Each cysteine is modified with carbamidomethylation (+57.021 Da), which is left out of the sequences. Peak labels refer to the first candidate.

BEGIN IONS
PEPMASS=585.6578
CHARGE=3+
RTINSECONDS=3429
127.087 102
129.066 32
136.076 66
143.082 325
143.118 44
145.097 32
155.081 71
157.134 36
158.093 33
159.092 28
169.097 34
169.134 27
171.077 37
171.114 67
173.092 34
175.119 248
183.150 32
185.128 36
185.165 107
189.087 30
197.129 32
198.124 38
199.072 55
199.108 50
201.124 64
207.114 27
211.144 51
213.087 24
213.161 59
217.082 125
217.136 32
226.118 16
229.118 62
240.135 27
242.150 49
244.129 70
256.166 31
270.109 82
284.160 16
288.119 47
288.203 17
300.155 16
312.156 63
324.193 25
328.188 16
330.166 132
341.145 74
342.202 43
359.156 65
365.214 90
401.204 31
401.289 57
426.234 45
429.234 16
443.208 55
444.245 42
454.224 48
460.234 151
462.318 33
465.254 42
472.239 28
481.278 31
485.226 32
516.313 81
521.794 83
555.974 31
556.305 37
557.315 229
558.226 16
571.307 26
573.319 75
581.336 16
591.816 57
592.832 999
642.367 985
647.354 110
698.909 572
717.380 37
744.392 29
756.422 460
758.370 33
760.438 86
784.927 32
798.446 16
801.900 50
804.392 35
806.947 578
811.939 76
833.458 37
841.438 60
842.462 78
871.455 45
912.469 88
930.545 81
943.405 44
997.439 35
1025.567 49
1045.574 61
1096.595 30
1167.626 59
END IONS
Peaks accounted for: 175.119 y1 +R; 460.234 y4 +PGM; 573.319 y5 +I; 365.214 y6++ +R; 465.254 y8++ +AE; 521.794 y9++ +L; 557.315 y10++ +A; 592.832 y11++ +A; 642.367 y12++ +V; 698.909 y13++ +L; 756.422 y14++ +D; 806.947 y15++ +T; 842.462 y16++ +A; 143.082 b2 +AA; 244.129 b3 +T; 359.156 b4 +D; 472.239 b5 +L; 571.307 b6 +V; 158.093 y1-NH3; 443.208 y4-NH3; 841.438 y7-NH3; 912.469 y8-NH3; 1096.595 y10-NH3; 1167.626 y11-NH3; 833.458 y16-H2O++; 226.118 b3-H2O; 341.145 b4-H2O; 444.245 a5; 127.087 internal-PG-CO; 143.118 internal-VA-CO; 145.097 internal-AT-CO; 155.081 internal-PG; 157.134 internal-AL-CO; 171.114 internal-VA; 173.092 internal-AT; 183.150 internal-IP-CO; 185.128 internal-AL; 185.165 internal-LV-CO; 189.087 internal-TD-CO; 199.072 internal-TD-H2O; 201.124 internal-DL-CO; 211.144 internal-IP; 213.161 internal-LV; 217.082 internal-TD; 229.118 internal-DL; 242.150 internal-VAA; 256.166 internal-AAL; 270.109 internal-ATD-H2O; 288.119 internal-ATD; 312.156 internal-TDL-H2O; 328.188 internal-DLV; 330.166 internal-TDL; 401.204 internal-ATDL; 429.234 internal-TDLV
Putative IDs:
#1 AATDLVAALAERIPGMR, 0.99
PTMs: none
Chemical formula: C75H131N23O23S
Calculated mass: 1753.9509 Da
Precursor error: +0.4 ppm
Bonds covered: 13 of 16
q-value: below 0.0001
Source protein: Oxidoreductase (FRAAL5173, Q0RFD3)
Taxon: Frankia alni

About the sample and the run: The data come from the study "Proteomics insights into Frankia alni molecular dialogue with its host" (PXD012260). Species of origin: Frankia alni ACN14a. The sample: strain: ACN14a. Digestion of the proteins employed trypsin. Recorded on Q Exactive.